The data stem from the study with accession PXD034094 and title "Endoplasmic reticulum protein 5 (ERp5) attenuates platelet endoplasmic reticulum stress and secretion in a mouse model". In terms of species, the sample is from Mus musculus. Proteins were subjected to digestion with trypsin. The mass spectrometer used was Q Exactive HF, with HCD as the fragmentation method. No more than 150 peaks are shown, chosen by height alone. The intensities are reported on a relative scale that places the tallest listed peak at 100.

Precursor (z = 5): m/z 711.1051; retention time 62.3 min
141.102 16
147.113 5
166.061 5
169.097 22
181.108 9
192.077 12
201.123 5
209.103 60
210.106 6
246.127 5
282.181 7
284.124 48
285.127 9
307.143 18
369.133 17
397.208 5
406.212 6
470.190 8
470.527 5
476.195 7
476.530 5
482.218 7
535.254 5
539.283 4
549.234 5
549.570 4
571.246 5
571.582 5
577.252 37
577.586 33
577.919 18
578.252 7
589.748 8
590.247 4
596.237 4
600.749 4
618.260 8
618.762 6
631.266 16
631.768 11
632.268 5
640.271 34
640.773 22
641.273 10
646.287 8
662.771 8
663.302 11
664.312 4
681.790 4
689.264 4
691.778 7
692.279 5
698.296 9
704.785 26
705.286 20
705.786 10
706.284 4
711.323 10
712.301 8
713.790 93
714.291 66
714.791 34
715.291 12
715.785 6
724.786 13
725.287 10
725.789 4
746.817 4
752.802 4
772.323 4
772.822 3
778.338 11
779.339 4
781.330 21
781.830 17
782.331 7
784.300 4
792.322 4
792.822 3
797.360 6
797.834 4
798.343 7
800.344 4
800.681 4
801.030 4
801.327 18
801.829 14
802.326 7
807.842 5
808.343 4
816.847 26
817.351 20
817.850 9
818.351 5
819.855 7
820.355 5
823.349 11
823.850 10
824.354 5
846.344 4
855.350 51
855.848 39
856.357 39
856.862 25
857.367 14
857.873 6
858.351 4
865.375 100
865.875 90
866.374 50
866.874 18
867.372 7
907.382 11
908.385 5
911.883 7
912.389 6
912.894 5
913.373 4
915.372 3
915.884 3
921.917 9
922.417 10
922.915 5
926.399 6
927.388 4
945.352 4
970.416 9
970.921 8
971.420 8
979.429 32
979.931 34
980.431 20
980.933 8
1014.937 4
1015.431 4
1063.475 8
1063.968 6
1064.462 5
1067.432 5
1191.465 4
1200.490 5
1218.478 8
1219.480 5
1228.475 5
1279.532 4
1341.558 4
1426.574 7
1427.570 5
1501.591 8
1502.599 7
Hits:
1. AHC[Carbamidomethyl]LSEVEHDTM[Oxidation]PADLPAIAADFVEDQEVC[Carbamidomethyl]K and a calcium ion in place of two protons (+37.947 Da), position not fixed by the fragments, probable, 90%
Protein match: Albumin (Alb, P07724)
Protein positions: 311-341
Neutral mass: 3550.489 Da
Ions assigned: 147.113 is y1; 307.143 is y2; 406.212 is y3; 535.254 is y4; 778.338 is y6; 907.382 is y7; 689.264 is y11++; 724.786 is y12++; 781.330 is y13++; 816.847 is y14++; 865.375 is y15++; 921.917 is y16++; 979.429 is y17++; 209.103 is b2; 369.133 is b3; 482.218 is b4; 698.296 is b6; 797.360 is b7; 926.399 is b8; 589.748 is b10++; 1279.532 is b11; 640.271 is b11++; 1426.574 is b12; 713.790 is b12++; 476.195 is b12+++; 797.834 is b14++; 855.350 is b15++; 911.883 is b16++; 800.344 is b22+++; 646.287 is y5-NH3; 772.323 is y13-H2O++; 807.842 is y14-H2O++; 970.416 is y17-H2O++; 631.266 is b11-H2O++; 704.785 is b12-H2O++; 846.344 is b15-H2O++; 181.108 is a2; 141.102 is int PA-CO; 169.097 is int PA; 201.123 is int LS; 282.181 is int LPA; 284.124 is int PAD; 397.208 is int PADL; 210.106 is b2 iso1; 285.127 is int PAD iso1; 476.530 is b12+++ iso1; 590.247 is b10++ iso1; 631.768 is b11-H2O++ iso1; 632.268 is b11-H2O++ iso2; 640.773 is b11++ iso1; 641.273 is b11++ iso2; 705.286 is b12-H2O++ iso1; 705.786 is b12-H2O++ iso2; 706.284 is b12-H2O++ iso3; 714.291 is b12++ iso1; 714.791 is b12++ iso2; 715.291 is b12++ iso3; 725.287 is y12++ iso1; 725.789 is y12++ iso2; 772.822 is y13-H2O++ iso1; 779.339 is y6 iso1; 781.830 is y13++ iso1; 782.331 is y13++ iso2; 798.343 is b14++ iso1; 800.681 is b22+++ iso1; 808.343 is y14-H2O++ iso1; 817.351 is y14++ iso1; 817.850 is y14++ iso2; 818.351 is y14++ iso3; 855.848 is b15++ iso1; 856.357 is b15++ iso2; 856.862 is b15++ iso3; 865.875 is y15++ iso1; 866.374 is y15++ iso2; 866.874 is y15++ iso3; 908.385 is y7 iso1; 912.389 is b16++ iso1; 912.894 is b16++ iso2; 922.417 is y16++ iso1; 922.915 is y16++ iso2; 970.921 is y17-H2O++ iso1; 971.420 is y17-H2O++ iso2; 979.931 is y17++ iso1; 980.431 is y17++ iso2; 980.933 is y17++ iso3; 1427.570 is b12 iso1